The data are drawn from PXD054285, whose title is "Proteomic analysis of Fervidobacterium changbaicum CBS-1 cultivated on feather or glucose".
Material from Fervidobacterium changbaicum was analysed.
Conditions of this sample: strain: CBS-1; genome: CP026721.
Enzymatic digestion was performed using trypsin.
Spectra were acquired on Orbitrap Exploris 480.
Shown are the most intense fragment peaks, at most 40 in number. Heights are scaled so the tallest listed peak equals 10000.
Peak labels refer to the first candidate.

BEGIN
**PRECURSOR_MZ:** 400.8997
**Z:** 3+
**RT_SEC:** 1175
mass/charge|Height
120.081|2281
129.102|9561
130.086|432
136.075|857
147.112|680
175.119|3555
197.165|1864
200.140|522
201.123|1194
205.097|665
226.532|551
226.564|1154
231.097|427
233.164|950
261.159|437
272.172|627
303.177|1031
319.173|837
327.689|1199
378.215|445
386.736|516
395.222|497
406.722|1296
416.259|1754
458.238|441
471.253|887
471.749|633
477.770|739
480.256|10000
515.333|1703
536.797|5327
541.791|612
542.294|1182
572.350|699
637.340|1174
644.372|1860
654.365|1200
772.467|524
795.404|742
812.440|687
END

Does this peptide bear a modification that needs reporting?
Negative.

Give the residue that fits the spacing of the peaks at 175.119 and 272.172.
Subtraction gives 97.053, which matches the residue mass of proline (P) (97.053).

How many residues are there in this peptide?
Number of residues: 10.

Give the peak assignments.
y1 +R 175.119; y2 +P 272.172; y5 +PER 654.365; y5++ 327.689; y6++ +T 378.215; y7 +G 812.440; y7++ 406.722; y8++ +F 480.256; y9++ +I 536.797; b6 644.372; y5-NH3 637.340; y5-NH3++ 319.173; y7-NH3 795.404; y8-H2O++ 471.253; y8-NH3++ 471.749; prec-NH3+++ 395.222; int FG 205.097; int IF-CO 233.164; int IF 261.159; imm(F) 120.081

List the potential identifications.
  KIFGTPERPR, 0.99

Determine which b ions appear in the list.
b6.